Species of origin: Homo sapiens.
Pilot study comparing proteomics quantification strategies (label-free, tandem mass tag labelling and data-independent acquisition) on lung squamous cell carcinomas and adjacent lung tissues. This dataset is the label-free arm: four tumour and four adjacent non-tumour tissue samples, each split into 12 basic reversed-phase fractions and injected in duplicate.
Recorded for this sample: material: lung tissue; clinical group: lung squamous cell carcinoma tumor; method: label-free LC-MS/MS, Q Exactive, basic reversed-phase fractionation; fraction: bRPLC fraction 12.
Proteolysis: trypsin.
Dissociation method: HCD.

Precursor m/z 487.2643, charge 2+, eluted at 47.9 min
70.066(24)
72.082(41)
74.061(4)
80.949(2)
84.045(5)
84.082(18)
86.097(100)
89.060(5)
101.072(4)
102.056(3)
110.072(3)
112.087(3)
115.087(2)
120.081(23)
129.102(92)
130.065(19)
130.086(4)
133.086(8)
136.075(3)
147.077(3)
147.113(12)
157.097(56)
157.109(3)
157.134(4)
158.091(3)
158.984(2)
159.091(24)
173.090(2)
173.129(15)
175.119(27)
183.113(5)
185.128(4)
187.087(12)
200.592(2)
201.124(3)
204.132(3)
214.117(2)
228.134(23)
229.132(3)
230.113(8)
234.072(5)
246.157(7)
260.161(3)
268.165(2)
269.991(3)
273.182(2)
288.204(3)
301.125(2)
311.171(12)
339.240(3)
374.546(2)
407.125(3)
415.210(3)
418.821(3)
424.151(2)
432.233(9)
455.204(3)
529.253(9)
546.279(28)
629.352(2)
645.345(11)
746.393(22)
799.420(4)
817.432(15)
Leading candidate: [+43.0058]-LATVNWAR - near certain, 99%
Elemental formula: C43H68N14O12
Monoisotopic mass: 972.5141 Da
Precursor mass error: -0.1 ppm
Share of listed intensity explained: 71%
Bond coverage: 7 of 7
Species: Homo sapiens
Order not shown by the fragments: none
Marked peaks:
- V immonium, 72.08
- T immonium, 74.06
- L/I immonium, 86.10
- R-NH3 immonium, 112.09
- a1+, 129.10
- b1+, 157.10
- y1-H2O+, 157.11
- y1-NH3+, 158.09
- W immonium, 159.09
- int(AT), 173.09
- int(TV-CO), 173.13
- y1+, 175.12
- int(TV-H2O), 183.11
- int(TV), 201.12
- int(VN), 214.12
- b2+, 228.13
- y2-NH3+, 229.13
- y2+, 246.16
- b3-H2O+, 311.17
- y3-NH3+, 415.21
- y3+, 432.23
- y4-NH3+, 529.25
- y4+, 546.28
- y5+, 645.35
- y6+, 746.39
- b7+, 799.42
- y7+, 817.43